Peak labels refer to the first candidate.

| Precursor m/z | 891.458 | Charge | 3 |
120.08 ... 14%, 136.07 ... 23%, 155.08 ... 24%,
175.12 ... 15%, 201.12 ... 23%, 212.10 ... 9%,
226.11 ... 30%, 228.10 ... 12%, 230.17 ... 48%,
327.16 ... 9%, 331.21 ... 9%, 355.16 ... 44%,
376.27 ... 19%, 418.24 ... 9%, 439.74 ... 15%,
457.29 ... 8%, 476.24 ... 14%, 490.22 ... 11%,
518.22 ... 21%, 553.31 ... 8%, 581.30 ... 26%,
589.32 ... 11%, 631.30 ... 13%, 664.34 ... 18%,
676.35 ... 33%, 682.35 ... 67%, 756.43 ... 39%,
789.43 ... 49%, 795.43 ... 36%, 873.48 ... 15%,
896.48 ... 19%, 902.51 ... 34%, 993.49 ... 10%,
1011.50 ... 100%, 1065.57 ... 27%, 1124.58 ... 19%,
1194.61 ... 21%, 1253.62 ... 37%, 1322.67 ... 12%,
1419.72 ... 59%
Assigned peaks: y1+ +R at 175.12, y4+ +TAE at 476.24, y5+ +I at 589.32, y6+ +S at 676.35, y7+ +I at 789.43, y8+ +I at 902.51, y9+ +Y at 1065.57, y10+ +E at 1194.61, y12+ +GA at 1322.67, y13+ +P at 1419.72, b1+ +(+229.16)-T at 331.21, b2+ +S at 418.24, b3+ +Y at 581.30, b4+ +T at 682.35, b5+ +L at 795.43, b6+ +T at 896.48, b7+ +D at 1011.50, b8+ +L at 1124.58, b9+ +E at 1253.62, b4-H2O+ at 664.34, b7-H2O+ at 993.49, a3+ at 553.31, internal PG at 155.08, internal IS at 201.12, internal PGA at 226.11, internal EPGA at 355.16, internal PGAEY at 518.22, internal PGAEYI at 631.30, Y immonium at 136.07, tag ion at 230.17
ID: (+229.16)-TSYTLTDLEPGAEYIISITAER (0.99)
Mods: a TMT 6/10/11-plex tag on the N-terminus; Elemental formula: C116[13C]4H191N26[15N]O41; Cleavages seen: 18 of 21; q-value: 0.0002; Protein's organism: Mus musculus; Order not fixed by the main ion series: G11-A12, T19-E21

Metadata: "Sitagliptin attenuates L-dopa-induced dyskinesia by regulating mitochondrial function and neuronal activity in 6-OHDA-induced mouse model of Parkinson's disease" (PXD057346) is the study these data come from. The sample was obtained from Mus musculus. Sample conditions: run type: fraction series; material: striatum; mixed conditions: vehicle + L-dopa and sitagliptin + L-dopa; fraction: fraction 11. Proteins were digested with trypsin. The fragmentation method was HCD, and the measurements were made on Orbitrap Exploris 240.